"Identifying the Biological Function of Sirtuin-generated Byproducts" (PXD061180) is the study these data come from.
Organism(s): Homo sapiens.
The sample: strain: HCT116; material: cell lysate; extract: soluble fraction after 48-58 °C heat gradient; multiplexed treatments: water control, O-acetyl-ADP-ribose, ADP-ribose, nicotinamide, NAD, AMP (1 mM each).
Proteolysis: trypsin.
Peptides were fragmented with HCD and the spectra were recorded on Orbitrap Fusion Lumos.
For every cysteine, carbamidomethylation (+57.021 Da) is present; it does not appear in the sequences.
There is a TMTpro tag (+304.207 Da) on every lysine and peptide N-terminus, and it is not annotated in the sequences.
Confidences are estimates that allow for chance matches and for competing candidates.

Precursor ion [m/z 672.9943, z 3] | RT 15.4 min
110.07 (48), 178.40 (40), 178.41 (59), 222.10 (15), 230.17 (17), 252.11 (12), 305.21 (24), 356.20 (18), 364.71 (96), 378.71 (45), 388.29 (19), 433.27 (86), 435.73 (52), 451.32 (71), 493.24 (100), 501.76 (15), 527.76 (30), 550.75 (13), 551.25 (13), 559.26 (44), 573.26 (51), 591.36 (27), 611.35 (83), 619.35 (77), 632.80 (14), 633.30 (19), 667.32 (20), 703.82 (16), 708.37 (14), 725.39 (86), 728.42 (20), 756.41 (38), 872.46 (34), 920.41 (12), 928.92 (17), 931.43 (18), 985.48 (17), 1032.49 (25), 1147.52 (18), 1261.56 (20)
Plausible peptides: {"QWHNDCFNCK": 0.99}
Modifications: only the fixed ones | Formula: C75[13C]14H131N21[15N]4O24S2 | Monoisotopic mass: 2015.9591 Da | Precursor error: +1.0 ppm | Intensity explained: 68% | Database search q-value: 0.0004 | Neutral mass: 2015.961 Da | Order not shown by the fragments: none
Peak assignments:
110.07 48 H immonium
178.40 40 none
178.41 59 none
222.10 15 none
230.17 17 none
252.11 12 int(HN)
305.21 24 intact tag
356.20 18 none
364.71 96 none
378.71 45 b3²⁺
388.29 19 none
433.27 86 b1
435.73 52 b4²⁺
451.32 71 y1
493.24 100 b5²⁺
501.76 15 none
527.76 30 none
550.75 13 none
551.25 13 none
559.26 44 none
573.26 51 b6²⁺
591.36 27 a2
611.35 83 y2
619.35 77 b2
632.80 14 none
633.30 19 none
667.32 20 precursor-NH3³⁺
703.82 16 b8²⁺
708.37 14 y3-NH3
725.39 86 y3
728.42 20 a3
756.41 38 b3
872.46 34 y4
920.41 12 none
928.92 17 none
931.43 18 none
985.48 17 b5
1032.49 25 y5
1147.52 18 y6
1261.56 20 y7